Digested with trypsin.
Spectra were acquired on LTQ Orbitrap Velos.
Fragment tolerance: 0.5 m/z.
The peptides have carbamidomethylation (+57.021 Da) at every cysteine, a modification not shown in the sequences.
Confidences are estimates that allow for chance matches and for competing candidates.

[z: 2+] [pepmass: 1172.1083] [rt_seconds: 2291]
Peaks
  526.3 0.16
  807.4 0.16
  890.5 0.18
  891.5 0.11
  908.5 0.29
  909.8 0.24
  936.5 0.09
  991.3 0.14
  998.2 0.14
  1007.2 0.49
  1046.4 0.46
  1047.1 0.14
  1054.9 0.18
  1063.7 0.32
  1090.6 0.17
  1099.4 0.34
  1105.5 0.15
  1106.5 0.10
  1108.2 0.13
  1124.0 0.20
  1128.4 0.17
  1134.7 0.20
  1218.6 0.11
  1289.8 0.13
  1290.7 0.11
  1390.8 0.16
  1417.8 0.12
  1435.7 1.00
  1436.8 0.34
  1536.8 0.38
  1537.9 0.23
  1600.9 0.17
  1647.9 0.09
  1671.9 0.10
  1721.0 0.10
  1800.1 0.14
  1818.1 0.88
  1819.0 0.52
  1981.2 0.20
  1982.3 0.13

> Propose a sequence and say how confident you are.
1. PHQYPALTPEQKQELHDIAK, almost certain

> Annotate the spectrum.
b4 (526.3), b7 (807.4), b8-H2O (890.5), b8 (908.5), y16++ (909.8), y8-NH3 (936.5), y17++ (991.3), b17++ (1007.2), b18++ (1063.7), b19++ (1099.4), b12 (1390.8), y12-H2O (1417.8), y12 (1435.7), y12 13C (1436.8), y13 (1536.8), y13 13C (1537.9), b14 (1647.9), y15 (1721.0), y16-H2O (1800.1), y16 (1818.1), y16 13C (1819.0), y17 (1981.2), y17 13C (1982.3)

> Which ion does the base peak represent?
m/z 1435.7, ion y12, the last 12 residues (PEQKQELHDIAK), charge 1+.

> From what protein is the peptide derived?
Fructose-bisphosphate aldolase (ALDOA, A0A8V0X7U8), residues 2 to 21; number of other genes with the same peptide: 1.

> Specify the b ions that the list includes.
b4, b7, b8, b12, b14, b17, b18 and b19.

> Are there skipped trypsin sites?
1 in total, after K12.